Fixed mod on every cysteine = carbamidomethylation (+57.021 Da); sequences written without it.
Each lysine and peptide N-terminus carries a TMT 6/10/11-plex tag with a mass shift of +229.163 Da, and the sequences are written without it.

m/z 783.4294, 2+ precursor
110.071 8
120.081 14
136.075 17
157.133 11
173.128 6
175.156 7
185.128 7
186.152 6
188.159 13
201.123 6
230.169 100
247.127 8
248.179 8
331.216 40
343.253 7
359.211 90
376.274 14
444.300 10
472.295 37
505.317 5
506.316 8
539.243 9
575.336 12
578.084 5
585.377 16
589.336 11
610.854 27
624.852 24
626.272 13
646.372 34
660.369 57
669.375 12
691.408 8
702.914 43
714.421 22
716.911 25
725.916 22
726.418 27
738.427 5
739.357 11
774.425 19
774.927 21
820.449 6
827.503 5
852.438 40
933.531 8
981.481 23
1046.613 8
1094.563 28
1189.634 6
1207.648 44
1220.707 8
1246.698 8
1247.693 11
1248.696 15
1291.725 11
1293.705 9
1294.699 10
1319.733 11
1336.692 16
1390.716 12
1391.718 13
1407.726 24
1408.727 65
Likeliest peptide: not identified
Measured neutral mass: 1564.844 Da

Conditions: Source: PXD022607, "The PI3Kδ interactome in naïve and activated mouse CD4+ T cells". The biological source of the sample is Mus musculus. Recorded for this sample: material: CD4+ T cell blasts; extract: streptavidin affinity purification; mixed: p110δ-AviTag vs control pull-down, unstimulated vs TCR-stimulated. For digestion, trypsin was used. Instrument and fragmentation method: Q Exactive Plus, HCD.